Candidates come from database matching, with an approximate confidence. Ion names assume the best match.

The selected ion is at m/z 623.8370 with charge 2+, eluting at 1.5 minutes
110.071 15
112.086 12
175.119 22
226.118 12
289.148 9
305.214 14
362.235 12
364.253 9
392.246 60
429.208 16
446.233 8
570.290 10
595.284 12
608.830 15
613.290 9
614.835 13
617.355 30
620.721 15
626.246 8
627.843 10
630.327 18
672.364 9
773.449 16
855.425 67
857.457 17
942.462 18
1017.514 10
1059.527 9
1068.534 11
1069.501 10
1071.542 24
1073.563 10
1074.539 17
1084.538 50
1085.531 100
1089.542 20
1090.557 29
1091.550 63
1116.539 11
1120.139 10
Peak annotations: {"y8": 855.43, "b1": 392.25, "b3": 617.36, "y1": 175.12, "y6": 630.33, "y4-NH3": 429.21, "intact tag": 305.21, "precursor-H2O++": 614.84, "Imm-R-NH3": 112.09, "a1": 364.25, "y6-NH3": 613.29, "y4": 446.23}
Rank 1: (+304.21)-SPQPSPSSR (prob. 98%)
Mods: a TMTpro tag on the N-terminus
Theoretical neutral mass: 1245.6638 Da
Intensity explained: 33%
Residues the ladder does not order: P2-Q3, P4-S5, P6-S8

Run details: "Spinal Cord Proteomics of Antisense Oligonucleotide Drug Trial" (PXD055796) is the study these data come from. The sample was obtained from Homo sapiens. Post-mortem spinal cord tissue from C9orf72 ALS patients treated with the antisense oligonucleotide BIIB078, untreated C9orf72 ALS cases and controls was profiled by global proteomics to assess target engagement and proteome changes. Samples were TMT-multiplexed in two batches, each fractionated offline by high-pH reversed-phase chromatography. Recorded for this sample: run type: fraction series; material: spinal cord tissue; extract: high-pH reversed-phase peptide fraction; fraction: 56. The digest was prepared with trypsin. Fragmentation by HCD; spectra measured on Orbitrap Astral.